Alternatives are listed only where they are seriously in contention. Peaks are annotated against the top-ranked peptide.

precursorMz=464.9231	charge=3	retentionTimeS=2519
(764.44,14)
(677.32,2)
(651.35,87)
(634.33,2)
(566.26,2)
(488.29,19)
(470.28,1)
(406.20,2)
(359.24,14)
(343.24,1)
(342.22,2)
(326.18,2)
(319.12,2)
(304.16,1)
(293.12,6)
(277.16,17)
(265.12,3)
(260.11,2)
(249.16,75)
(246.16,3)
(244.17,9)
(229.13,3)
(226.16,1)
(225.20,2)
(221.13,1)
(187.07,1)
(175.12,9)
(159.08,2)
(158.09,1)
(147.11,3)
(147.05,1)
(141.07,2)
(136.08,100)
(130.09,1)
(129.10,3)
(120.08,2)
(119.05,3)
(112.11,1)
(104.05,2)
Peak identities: 175.12 -> y1 +R; 246.16 -> y2 +A; 359.24 -> y3 +I; 488.29 -> y4 +E; 651.35 -> y5 +Y; 326.18 -> y5^2; 158.09 -> y1-NH3; 229.13 -> y2-NH3; 342.22 -> y3-NH3; 470.28 -> y4-H2O; 634.33 -> y5-NH3; 221.13 -> a2; 265.12 -> internal YE-CO; 293.12 -> internal YE; 406.20 -> internal YEI; 120.08 -> immonium F; 136.08 -> immonium Y
Sequence: FTHSLGVYEIAR [85%]; else other [15%]
Formula: C64H97N17O18
Precursor error: +19.9 ppm
Intensity explained: 64%
Bond coverage: 5 of 11
Residues whose order the peaks leave open: F1-V7

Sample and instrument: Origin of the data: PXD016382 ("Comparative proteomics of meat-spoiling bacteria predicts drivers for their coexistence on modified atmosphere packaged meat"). Recorded for this sample: material: bacterial cells; medium: meat simulation medium; time: exponential growth phase. The peptides come from proteins digested with trypsin. The instrument was Q Exactive HF-X, and the fragmentation method was HCD.